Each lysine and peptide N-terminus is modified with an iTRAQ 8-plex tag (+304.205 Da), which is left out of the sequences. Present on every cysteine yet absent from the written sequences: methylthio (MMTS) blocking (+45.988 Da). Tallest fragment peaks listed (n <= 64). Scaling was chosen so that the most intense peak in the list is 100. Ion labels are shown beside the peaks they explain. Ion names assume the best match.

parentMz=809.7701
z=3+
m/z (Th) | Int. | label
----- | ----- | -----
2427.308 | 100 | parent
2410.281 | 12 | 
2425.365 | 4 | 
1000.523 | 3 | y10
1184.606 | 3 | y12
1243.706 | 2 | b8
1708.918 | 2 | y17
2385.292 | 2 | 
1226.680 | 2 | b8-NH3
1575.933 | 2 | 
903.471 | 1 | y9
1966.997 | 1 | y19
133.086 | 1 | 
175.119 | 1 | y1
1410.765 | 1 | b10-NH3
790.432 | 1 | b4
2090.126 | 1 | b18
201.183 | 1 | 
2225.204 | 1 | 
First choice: REEAPSLRP(+15.99)APPPISGGGYR (40%); alternatively another sequence or form (60%)

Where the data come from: Organism: Homo sapiens. A non-randomized clinical trial compared topical allogeneic adipose-derived stem cells in fibrin gel with fibrin gel alone for neuropathic diabetic foot ulcers. Wound scrapings from a subset of patients in each group were collected before (day 0) and one week after (day 7) application and profiled by iTRAQ proteomics to find proteins linked to healing. Sample conditions: material: wound scraping; clinical group: neuropathic diabetic foot ulcer. Protein digestion was performed with trypsin. The instrument in this experiment was Q Exactive. Processing: isotope clusters collapsed and converted to charge 1; other peaks left as measured.